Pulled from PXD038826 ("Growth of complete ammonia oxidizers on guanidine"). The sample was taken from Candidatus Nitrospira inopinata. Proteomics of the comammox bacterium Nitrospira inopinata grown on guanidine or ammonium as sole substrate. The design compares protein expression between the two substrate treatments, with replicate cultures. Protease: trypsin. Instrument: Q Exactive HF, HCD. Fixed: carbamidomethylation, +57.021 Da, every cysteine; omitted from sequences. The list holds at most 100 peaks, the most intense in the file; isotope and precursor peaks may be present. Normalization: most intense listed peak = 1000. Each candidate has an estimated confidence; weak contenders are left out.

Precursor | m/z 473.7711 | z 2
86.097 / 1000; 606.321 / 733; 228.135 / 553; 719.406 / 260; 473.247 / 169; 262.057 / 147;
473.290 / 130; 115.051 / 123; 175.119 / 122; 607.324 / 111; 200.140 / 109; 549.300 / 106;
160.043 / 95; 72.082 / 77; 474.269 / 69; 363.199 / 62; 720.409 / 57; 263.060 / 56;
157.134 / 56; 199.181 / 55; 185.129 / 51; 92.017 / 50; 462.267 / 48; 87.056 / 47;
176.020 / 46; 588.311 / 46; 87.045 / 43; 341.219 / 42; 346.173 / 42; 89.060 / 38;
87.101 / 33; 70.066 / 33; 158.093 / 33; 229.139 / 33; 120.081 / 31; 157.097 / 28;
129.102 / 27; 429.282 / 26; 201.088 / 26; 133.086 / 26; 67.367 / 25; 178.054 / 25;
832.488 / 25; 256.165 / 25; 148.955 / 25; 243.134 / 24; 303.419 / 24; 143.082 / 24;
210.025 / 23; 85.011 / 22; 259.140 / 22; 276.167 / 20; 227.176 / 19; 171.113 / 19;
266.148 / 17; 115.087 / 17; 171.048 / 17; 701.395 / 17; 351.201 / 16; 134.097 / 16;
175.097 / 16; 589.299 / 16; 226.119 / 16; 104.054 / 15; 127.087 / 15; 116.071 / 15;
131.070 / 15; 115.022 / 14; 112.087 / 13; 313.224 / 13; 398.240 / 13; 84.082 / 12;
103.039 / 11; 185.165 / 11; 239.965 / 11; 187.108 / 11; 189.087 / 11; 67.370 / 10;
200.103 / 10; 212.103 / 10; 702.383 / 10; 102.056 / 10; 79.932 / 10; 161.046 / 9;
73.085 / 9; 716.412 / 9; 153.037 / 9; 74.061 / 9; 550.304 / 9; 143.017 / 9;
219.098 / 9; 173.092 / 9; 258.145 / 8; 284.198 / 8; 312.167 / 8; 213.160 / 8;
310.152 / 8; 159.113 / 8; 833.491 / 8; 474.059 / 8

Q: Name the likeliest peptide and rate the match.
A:
- [Carbamyl]-ALLGSVSTR (prob. 0.90)

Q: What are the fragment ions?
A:
- 72.08: V immonium
- 73.09: V immonium M+1
- 74.06: T immonium
- 86.10: L/I immonium
- 87.06: a1
- 87.10: L/I immonium M+1
- 112.09: R-NH3 immonium
- 115.05: b1
- 158.09: y1-NH3
- 159.11: int. SV-CO
- 171.11: int. LG
- 175.12: y1
- 187.11: int. SV
- 189.09: int. ST
- 199.18: int. LL-CO
- 200.14: a2
- 227.18: int. LL
- 228.14: b2
- 229.14: b2 M+1
- 258.15: int. LGS
- 259.14: y2-NH3
- 266.15: y5-H2O^2
- 276.17: y2
- 284.20: int. LLG
- 313.22: a3
- 341.22: b3
- 346.17: y3-NH3
- 351.20: y7-H2O^2
- 363.20: y3
- 398.24: b4
- 462.27: y4
- 549.30: y5
- 550.30: y5 M+1
- 588.31: y6-H2O
- 589.30: y6-NH3
- 606.32: y6
- 607.32: y6 M+1
- 701.40: y7-H2O
- 702.38: y7-NH3
- 719.41: y7
- 720.41: y7 M+1
- 832.49: y8
- 833.49: y8 M+1

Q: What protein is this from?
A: Putative Universal stress protein UspA (NITINOP_0537, A0A0S4KQA4), residues 264 to 272.

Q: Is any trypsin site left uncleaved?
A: Missed sites: 0.